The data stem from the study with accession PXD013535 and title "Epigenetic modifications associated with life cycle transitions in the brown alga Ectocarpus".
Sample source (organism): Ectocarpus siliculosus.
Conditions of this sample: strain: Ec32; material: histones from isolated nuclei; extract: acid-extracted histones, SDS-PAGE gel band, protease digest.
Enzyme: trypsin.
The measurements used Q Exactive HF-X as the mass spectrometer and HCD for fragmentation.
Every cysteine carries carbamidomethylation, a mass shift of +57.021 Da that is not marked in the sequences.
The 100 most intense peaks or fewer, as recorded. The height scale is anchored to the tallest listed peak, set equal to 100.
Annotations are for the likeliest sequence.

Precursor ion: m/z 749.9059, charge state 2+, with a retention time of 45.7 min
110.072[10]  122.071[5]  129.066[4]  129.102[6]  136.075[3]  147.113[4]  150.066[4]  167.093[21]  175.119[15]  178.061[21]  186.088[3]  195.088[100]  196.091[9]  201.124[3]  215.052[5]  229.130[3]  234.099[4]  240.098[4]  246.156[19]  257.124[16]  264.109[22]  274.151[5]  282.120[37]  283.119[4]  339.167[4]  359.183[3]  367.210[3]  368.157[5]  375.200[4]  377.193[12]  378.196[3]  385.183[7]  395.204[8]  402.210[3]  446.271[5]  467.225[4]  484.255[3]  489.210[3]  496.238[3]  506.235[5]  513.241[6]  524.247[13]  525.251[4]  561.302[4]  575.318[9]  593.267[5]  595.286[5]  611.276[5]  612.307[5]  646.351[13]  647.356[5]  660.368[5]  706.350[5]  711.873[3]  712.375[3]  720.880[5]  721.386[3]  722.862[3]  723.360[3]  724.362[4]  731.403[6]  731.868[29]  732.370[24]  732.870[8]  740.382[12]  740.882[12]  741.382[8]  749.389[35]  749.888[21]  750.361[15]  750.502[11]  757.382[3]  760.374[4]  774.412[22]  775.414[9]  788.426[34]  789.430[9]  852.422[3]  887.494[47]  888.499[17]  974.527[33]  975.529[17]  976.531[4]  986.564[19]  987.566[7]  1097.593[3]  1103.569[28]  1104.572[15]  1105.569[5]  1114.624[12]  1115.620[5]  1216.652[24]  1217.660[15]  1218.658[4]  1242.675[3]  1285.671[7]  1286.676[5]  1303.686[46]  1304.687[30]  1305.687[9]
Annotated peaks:
- y1 +R, 175.119
- y2 +A, 246.156
- y4 +TV, 446.271
- y5 +D, 561.302
- y6 +V, 660.368
- y7 +A, 731.403
- y8 +G, 788.426
- y9 +V, 887.494
- y10 +V, 986.564
- y11 +Q, 1114.624
- y12 +Q, 1242.675
- b2 +AG, 129.066
- b3 +Q, 257.124
- b4 +Q, 385.183
- b5 +Q, 513.241
- b6 +V, 612.307
- y11-NH3, 1097.593
- b3-NH3, 240.098
- b4-NH3, 368.157
- b6-NH3, 595.286
- a3, 229.130
- int. QQQV, 484.255
- y8 M+1, 789.430
- y9 M+1, 888.499
- y10 M+1, 987.566
- y11 M+1, 1115.620
Interpretation: AGQQQVVGAVDTVAR (near certain)
Molecular formula: C62H107N21O22
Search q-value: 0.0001
Source protein: Uncharacterized protein (Esi_0008_0144, D7G713)
Protein positions: 224-238
Neutral mass: 1497.797 Da
Residues the ladder does not order: A1-G2, T12-V13
Likely also present: GHSLESIQASIEAR/2 at m/z 749.39, with b2 195.088, b3 282.120, y3 375.200, b4 395.204, b5 524.247, y5 575.318, b6 611.276, y6 646.351, b7 724.362, y7 774.412, b8 852.422, y9 974.527, y10 1103.569, y11 1216.652, y12 1303.686